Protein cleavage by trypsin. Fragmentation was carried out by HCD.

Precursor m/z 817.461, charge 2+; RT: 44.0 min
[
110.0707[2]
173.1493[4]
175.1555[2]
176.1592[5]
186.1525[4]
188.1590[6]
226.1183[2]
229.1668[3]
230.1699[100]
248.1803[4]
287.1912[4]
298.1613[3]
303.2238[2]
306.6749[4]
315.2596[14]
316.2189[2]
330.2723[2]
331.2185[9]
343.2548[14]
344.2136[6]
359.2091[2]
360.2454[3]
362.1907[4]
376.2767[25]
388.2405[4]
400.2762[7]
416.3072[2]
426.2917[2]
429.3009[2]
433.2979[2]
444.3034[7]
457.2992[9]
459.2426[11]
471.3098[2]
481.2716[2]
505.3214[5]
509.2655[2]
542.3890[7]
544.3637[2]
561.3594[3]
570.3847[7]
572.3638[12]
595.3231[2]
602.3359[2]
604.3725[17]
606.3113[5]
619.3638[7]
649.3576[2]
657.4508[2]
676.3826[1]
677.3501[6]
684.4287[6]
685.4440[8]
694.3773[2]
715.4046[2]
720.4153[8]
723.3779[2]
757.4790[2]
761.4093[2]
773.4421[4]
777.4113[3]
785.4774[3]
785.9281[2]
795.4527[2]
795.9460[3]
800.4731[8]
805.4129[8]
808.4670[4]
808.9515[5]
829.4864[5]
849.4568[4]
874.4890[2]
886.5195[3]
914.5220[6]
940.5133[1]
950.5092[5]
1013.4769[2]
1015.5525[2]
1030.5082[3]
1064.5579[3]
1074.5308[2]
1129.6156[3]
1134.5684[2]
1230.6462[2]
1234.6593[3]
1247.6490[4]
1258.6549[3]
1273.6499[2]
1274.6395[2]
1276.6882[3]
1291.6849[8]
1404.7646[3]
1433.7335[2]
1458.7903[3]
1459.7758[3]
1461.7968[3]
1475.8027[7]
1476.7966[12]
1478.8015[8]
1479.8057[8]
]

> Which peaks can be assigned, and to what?
376.28 = y1 +K(tmt) | 505.32 = y2 +E | 619.36 = y3 +N | 720.42 = y4 +T | 849.46 = y5 +E | 950.51 = y6 +T | 1064.56 = y7 +N | 1234.66 = y9 +GL | 1291.68 = y10 +G | 343.25 = b1 +(tmt)-I | 400.28 = b2 +G | 457.30 = b3 +G | 570.38 = b4 +L | 684.43 = b5 +N | 785.48 = b6 +T | 914.52 = b7 +E | 1015.55 = b8 +T | 1129.62 = b9 +N | 1258.65 = b10 +E | 602.34 = y3-17 | 1273.65 = y10-18 | 1274.64 = y10-17 | 315.26 = a1 | 429.30 = a3 | 542.39 = a4 | 757.48 = a6 | 886.52 = a7 | 808.47 = precursor-18^2 | 808.95 = precursor-17^2 | 230.17 = whole tag

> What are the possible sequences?
(tmt)-IGGLNTETNEK(tmt)
Probability correct: 0.99